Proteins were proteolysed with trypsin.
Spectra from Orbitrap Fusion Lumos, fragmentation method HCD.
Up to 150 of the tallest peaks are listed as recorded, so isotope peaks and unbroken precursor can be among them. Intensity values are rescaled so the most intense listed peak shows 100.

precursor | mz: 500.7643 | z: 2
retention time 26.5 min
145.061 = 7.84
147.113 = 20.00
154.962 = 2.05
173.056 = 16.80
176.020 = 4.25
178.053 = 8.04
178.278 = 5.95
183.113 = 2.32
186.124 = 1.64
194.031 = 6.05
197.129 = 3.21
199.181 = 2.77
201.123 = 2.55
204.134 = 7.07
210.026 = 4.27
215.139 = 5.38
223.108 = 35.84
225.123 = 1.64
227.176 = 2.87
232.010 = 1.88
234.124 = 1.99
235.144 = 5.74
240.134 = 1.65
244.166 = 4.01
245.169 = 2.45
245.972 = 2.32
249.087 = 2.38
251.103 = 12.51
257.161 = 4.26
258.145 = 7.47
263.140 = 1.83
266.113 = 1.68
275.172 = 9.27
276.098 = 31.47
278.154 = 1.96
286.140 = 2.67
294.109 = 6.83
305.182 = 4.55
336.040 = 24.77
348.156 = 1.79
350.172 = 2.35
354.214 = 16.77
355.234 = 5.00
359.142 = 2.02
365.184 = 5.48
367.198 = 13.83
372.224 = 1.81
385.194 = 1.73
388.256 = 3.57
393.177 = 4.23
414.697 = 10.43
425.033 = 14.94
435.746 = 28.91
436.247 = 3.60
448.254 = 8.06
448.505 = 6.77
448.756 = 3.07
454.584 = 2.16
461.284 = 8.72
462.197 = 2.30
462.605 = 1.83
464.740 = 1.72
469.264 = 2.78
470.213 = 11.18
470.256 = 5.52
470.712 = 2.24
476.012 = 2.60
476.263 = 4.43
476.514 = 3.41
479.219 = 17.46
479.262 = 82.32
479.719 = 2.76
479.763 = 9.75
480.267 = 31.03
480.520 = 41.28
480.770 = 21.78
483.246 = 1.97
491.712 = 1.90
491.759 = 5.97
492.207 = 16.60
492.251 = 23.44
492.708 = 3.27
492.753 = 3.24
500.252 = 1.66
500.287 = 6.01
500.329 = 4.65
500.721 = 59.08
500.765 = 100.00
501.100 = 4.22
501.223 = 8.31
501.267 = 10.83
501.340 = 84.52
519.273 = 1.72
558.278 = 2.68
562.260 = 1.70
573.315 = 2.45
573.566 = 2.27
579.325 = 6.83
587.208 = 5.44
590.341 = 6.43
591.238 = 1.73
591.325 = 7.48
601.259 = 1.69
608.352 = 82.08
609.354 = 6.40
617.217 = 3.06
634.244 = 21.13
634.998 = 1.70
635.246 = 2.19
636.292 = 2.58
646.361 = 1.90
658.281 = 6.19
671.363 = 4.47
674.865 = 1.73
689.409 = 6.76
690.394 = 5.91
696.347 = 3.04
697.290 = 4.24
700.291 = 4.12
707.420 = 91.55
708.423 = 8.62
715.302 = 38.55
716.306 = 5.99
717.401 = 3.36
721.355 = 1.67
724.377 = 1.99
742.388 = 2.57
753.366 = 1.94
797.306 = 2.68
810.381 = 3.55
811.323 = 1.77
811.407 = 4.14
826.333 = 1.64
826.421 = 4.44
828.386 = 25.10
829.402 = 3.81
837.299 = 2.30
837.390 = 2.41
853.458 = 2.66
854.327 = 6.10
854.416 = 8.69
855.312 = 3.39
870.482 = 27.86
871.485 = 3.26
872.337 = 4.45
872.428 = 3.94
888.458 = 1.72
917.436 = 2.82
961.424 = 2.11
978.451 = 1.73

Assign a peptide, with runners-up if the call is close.
[Carbamyl]-SYVFRGTK
ID confidence: 90%

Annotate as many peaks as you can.
m/z 500.765: parent(2+)
m/z 707.420: y6
m/z 608.352: y5
m/z 276.098: b2-H2O
m/z 435.746: y7(2+)
m/z 870.482: y7
m/z 492.251: parent-NH3(2+)
m/z 147.113: y1
m/z 354.214: y6(2+)
m/z 501.267: parent(2+) isotope
m/z 461.284: y4
m/z 854.416: b7
m/z 708.423: y6 isotope
m/z 591.325: y5-NH3
m/z 294.109: b2
m/z 689.409: y6-H2O
m/z 590.341: y5-H2O
m/z 609.354: y5 isotope
m/z 491.759: parent-H2O(2+)
m/z 690.394: y6-NH3
m/z 365.184: a3
m/z 305.182: y3
m/z 826.421: a7
m/z 393.177: b3
m/z 436.247: y7(2+) isotope
m/z 871.485: y7 isotope
m/z 492.753: parent-NH3(2+) isotope
m/z 696.347: b5
m/z 853.458: y7-NH3
m/z 837.390: b7-NH3
m/z 753.366: b6
m/z 266.113: a2

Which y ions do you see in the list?
y1, y3, y4, y5, y6 and y7.

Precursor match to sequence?
Since the calculated m/z is 500.7642, the error works out to +0.3 ppm.